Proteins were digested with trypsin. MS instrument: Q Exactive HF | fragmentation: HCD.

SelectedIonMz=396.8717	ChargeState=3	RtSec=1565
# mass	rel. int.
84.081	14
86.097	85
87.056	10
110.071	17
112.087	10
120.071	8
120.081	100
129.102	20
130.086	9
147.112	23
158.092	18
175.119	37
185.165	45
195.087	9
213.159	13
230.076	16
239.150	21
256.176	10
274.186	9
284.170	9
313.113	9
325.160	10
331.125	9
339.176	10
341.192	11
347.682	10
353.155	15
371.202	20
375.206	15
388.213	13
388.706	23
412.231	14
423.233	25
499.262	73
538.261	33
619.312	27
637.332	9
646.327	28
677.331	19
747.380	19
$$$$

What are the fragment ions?
84.081,imm K-NH3
86.097,imm L/I
87.056,imm N
110.071,imm H
120.081,imm F
129.102,y(1)-H2O
130.086,y(1)-NH3
147.112,y(1)
185.165,a(2)
195.087,internal GH
213.159,b(2)
230.076,internal DN
284.170,y(2)
313.113,internal DNT-H2O
331.125,internal DNT
341.192,y(3)
353.155,internal SAGH
412.231,y(4)
499.262,y(5)
646.327,y(6)
747.380,y(7)

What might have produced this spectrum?
VLDNTFSAGHK (confidence 99%)

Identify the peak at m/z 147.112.
m/z 147.112 = y(1); the last residue (K), charge 1+.

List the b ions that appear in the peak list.
b2.

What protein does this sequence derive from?
Elongation factor P (efp, A0A1H4RTV9, Maribacter dokdonensis), residues 49 to 59; number of other genes with the same peptide: 1.